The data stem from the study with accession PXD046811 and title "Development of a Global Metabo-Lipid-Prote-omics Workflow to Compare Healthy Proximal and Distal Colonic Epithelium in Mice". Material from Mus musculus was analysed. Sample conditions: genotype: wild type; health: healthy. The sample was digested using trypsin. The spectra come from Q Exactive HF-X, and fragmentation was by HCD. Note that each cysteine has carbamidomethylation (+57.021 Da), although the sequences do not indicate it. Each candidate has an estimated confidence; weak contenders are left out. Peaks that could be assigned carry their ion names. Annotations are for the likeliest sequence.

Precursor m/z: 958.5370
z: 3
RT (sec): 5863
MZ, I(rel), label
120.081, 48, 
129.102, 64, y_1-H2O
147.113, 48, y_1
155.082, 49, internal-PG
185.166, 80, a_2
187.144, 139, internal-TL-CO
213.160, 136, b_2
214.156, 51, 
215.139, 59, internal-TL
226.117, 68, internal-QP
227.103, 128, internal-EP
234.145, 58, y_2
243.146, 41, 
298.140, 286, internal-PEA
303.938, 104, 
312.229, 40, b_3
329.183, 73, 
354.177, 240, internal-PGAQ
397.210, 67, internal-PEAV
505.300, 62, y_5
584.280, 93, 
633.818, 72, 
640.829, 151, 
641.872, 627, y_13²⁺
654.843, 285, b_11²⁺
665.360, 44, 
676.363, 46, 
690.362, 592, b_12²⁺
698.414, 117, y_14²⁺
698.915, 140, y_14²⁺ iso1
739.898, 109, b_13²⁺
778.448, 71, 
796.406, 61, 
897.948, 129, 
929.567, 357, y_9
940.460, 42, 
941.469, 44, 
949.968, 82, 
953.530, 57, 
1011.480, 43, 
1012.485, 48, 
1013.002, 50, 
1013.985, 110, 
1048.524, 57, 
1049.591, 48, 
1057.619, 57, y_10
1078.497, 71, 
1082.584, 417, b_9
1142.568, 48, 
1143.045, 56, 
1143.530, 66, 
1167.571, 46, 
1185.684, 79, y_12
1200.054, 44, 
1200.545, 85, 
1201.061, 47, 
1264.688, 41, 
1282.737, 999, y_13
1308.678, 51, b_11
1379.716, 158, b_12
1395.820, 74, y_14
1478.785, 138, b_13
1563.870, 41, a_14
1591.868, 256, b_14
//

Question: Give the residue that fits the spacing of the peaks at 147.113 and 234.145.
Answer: The spacing comes out at 87.032. That corresponds to serine (S), residue mass 87.032.

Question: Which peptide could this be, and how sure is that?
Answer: VLVQVREEEPEAVLPGAQPTLISAISK
Match confidence: 99%
Also possible: none

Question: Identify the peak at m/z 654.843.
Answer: Peak m/z 654.843 -> b_11²⁺: the first 11 residues (VLVQVREEEPE), charge 2+.

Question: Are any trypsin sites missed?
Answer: 1 left uncut: after R6.

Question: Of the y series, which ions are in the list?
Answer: y1, y2, y5, y9, y10, y12, y13 and y14.

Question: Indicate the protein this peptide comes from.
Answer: Fatty acid synthase (Fasn, P19096), residues 1845 to 1871.